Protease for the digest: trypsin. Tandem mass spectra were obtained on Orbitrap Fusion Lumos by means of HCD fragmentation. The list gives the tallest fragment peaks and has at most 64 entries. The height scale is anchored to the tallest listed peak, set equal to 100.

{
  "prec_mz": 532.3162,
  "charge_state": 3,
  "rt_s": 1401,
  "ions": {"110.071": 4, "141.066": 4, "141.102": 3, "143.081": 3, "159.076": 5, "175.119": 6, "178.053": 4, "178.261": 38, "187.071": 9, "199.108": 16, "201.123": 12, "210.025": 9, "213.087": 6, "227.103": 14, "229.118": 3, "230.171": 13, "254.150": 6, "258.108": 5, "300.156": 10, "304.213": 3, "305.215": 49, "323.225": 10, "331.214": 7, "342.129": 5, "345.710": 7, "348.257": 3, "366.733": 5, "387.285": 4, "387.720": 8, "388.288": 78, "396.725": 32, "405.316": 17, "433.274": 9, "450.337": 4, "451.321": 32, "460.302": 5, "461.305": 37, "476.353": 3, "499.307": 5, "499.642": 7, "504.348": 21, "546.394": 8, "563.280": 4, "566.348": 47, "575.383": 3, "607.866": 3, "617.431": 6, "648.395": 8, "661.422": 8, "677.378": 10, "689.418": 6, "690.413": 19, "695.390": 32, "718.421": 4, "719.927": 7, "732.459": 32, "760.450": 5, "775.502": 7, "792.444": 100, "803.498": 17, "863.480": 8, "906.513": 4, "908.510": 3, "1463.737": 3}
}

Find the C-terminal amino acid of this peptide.
Lysine (K)

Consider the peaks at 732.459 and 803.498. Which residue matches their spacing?
The two peaks differ by 71.039; this matches alanine (A), residue mass 71.037.

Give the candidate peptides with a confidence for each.
ADIK(tmtpro)APEDK(tmtpro)
Assignment confidence: firm, 99%

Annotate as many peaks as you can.
y1 at 451.32 | y2 at 566.35 | y3 at 695.39 | y4 at 792.44 | y4++ at 396.73 | y5 at 863.48 | y6++ at 648.40 | b2 at 187.07 | b3 at 300.16 | b4 at 732.46 | b4++ at 366.73 | b5 at 803.50 | y3-H2O at 677.38 | y4-H2O++ at 387.72 | a2 at 159.08 | a5 at 775.50 | int PE-CO at 199.11 | int DI-CO at 201.12 | int PE at 227.10 | int DI at 229.12 | int PED at 342.13 | int K(tmtpro)A-CO at 476.35 | int K(tmtpro)A at 504.35 | int IK(tmtpro) at 546.39 | int IK(tmtpro)A at 617.43 | int DIK(tmtpro) at 661.42 | tag ion at 305.22

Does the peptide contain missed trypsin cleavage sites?
The enzyme failed to cut after K4, giving a count of 1.

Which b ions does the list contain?
b2, b3, b4 and b5.

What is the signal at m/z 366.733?
The peak at m/z 366.733 belongs to b4++, i.e. the first 4 residues (ADIK), charge 2+.